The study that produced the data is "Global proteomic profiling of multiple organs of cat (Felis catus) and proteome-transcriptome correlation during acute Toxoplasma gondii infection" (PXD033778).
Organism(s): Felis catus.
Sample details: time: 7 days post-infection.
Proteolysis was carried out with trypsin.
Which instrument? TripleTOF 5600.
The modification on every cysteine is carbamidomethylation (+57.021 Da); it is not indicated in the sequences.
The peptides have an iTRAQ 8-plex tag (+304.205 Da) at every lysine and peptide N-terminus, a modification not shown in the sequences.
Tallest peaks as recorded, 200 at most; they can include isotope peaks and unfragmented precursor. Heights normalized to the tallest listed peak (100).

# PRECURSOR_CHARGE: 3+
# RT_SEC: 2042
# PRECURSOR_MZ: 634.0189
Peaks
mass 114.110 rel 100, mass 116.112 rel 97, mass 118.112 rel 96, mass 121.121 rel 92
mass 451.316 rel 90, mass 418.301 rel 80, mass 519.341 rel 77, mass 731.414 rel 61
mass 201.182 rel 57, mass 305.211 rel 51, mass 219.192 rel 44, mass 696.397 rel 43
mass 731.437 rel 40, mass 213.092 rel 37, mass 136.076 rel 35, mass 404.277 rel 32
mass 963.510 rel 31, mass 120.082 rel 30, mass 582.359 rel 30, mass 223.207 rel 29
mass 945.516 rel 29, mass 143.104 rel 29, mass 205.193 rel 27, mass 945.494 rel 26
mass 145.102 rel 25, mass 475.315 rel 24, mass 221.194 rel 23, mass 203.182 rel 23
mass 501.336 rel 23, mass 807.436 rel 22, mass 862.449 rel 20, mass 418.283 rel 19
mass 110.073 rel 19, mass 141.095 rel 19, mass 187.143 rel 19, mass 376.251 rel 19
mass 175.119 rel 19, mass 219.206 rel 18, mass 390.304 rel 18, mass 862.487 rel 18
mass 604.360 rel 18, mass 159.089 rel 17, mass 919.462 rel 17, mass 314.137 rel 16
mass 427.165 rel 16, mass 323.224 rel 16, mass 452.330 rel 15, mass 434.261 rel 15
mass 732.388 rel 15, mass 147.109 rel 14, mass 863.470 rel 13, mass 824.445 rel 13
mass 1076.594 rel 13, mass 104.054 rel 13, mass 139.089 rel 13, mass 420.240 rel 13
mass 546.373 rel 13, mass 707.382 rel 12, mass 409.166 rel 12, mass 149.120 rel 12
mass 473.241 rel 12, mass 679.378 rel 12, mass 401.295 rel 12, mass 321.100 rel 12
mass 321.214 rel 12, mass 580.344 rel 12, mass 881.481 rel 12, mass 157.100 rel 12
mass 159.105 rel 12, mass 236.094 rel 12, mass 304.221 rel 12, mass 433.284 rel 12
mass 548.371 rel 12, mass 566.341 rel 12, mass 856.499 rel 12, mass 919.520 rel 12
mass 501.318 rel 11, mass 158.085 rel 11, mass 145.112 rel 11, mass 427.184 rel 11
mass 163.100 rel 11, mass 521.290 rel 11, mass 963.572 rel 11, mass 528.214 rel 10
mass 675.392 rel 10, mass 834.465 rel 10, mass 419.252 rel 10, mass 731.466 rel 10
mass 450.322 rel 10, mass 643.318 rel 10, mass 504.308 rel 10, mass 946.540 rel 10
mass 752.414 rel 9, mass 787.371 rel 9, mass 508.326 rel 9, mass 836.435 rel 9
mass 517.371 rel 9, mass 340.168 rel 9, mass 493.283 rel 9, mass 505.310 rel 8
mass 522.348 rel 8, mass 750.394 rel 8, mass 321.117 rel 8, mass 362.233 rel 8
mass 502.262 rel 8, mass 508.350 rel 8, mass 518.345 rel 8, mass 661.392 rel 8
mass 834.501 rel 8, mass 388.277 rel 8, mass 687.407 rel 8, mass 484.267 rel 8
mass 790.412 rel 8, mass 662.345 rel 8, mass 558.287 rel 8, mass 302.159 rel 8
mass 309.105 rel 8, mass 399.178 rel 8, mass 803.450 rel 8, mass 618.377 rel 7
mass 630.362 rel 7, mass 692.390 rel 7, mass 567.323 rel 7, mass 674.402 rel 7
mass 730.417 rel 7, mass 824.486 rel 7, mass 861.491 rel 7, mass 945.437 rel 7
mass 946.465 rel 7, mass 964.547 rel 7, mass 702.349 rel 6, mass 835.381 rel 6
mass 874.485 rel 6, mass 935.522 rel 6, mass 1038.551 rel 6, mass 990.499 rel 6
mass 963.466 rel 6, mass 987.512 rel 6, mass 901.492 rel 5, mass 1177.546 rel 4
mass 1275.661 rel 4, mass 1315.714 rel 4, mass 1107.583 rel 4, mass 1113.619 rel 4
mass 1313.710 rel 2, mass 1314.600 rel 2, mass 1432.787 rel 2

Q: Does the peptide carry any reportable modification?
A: No, none to report.

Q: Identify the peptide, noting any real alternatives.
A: {"ITPDMTLQNMK": "near certain, 99%"}

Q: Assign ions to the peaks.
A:
104.05,imm M
114.11,reporter
116.11,reporter
118.11,reporter
121.12,reporter
305.21,tag ion
390.30,a1
418.30,b1
451.32,y1
501.34,b2-18
519.34,b2
582.36,y2
679.38,y3-17
696.40,y3
731.41,b4
807.44,y4-17
824.45,y4
834.47,a5
862.45,b5
945.49,b6-18
963.51,b6
1076.59,b7